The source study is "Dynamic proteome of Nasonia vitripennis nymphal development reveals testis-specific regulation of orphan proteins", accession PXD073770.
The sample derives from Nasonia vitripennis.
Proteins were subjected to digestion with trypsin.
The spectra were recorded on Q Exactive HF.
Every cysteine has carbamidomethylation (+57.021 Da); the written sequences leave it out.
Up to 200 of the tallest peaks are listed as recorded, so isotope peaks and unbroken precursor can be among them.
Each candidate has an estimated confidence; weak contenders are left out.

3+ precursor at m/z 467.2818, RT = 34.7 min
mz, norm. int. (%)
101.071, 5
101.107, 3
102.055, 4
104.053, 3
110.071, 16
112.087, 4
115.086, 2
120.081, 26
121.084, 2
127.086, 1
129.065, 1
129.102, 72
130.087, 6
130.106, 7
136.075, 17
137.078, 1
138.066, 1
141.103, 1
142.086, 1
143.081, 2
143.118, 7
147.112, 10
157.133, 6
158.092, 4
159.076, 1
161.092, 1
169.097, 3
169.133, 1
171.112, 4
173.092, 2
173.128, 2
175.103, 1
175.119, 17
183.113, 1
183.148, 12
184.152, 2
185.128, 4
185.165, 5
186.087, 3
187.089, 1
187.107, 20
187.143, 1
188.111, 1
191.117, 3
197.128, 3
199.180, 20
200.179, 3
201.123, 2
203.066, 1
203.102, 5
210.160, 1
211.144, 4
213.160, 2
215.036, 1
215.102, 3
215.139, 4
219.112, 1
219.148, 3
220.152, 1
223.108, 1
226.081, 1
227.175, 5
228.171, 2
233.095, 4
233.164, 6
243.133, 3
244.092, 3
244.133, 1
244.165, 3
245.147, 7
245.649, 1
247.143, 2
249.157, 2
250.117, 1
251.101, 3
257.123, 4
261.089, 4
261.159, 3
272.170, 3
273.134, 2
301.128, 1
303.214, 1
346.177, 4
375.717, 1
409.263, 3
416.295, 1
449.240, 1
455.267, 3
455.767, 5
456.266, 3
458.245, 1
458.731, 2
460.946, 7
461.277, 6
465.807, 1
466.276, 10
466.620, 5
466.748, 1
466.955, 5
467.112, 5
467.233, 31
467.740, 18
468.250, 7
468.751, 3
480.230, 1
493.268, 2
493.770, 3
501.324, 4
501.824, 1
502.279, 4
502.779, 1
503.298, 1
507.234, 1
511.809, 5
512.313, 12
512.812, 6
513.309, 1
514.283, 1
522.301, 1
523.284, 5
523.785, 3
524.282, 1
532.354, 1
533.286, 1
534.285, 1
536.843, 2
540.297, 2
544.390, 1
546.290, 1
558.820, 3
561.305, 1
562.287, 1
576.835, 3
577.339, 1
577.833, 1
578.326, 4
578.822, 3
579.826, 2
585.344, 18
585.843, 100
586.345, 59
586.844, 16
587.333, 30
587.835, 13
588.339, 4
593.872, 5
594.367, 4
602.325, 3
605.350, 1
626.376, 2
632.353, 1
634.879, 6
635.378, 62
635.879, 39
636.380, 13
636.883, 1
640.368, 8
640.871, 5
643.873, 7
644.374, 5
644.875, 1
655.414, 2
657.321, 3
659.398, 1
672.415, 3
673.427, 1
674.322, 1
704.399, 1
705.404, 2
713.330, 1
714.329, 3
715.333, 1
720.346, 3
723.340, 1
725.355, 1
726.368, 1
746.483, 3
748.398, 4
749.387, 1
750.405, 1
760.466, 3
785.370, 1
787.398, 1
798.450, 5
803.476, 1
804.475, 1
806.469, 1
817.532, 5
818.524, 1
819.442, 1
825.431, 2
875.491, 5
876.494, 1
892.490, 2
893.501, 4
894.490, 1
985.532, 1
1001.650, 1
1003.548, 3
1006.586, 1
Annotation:
147.112,y(1) +K
303.214,y(2) +R
416.295,y(3) +L
544.390,y(4) +K
760.466,y(6) +TD
875.491,y(7) +D
1003.548,y(8) +Q
502.279,y(8)^2
558.820,y(9)^2 +L
587.333,y(10)^2 +G
643.873,y(11)^2 +I
227.175,b(2) +II
640.368,b(6)
129.102,y(1)-H2O
130.087,y(1)-NH3
985.532,y(8)-H2O
493.268,y(8)-H2O^2
493.770,y(8)-NH3^2
578.326,y(10)-H2O^2
199.180,a(2)
101.071,imm. Q
101.107,imm. K
112.087,imm. R-NH3
130.106,y(1)-H2O+i
502.779,y(8)^2+i
587.835,y(10)^2+i
588.339,y(10)^2+2i
644.374,y(11)^2+i
644.875,y(11)^2+2i
876.494,y(7)+i
Candidate: IIGLQDTDKLRK - 0.99
Formula: C61H110N18O19
Explained intensity: 21%
Backbone bonds with an ion: 10 of 11
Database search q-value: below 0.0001
Protein match: Thioredoxin domain-containing protein (100115610, A0A7M7G2E9)
Protein positions: 118-129
Protein's organism: Nasonia vitripennis
Neutral mass: 1398.824 Da
Order taken from the database: T7-D8